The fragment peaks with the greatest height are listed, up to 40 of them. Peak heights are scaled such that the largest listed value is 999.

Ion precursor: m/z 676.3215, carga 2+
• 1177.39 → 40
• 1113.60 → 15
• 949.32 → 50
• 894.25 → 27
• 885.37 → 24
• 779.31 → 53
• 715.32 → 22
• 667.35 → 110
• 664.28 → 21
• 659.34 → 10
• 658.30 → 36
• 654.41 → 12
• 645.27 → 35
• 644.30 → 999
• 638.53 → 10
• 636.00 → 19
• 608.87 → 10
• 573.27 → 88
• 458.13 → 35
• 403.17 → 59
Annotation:
y3 403.17
y6 779.31
y7 894.25
b2 458.13
b3 573.27
b6 949.32
b8 1177.39
p-18^2 667.35
Candidate: (+229.16)-IDDNM(+15.99)DLDR - secure, 99%
Error: -0.3 ppm
Matched intensity: 28%
Bond coverage: 4 of 8
From protein: Translation initiation factor eIF2B subunit epsilon (GCD6, P32501)
Measured neutral mass: 1350.628 Da
Order taken from the database: I1-D2, N4-D6, L7-D8

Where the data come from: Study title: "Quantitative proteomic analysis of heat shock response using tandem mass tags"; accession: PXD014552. The sample is from Saccharomyces cerevisiae. Fragment tolerance: 0.5 m/z.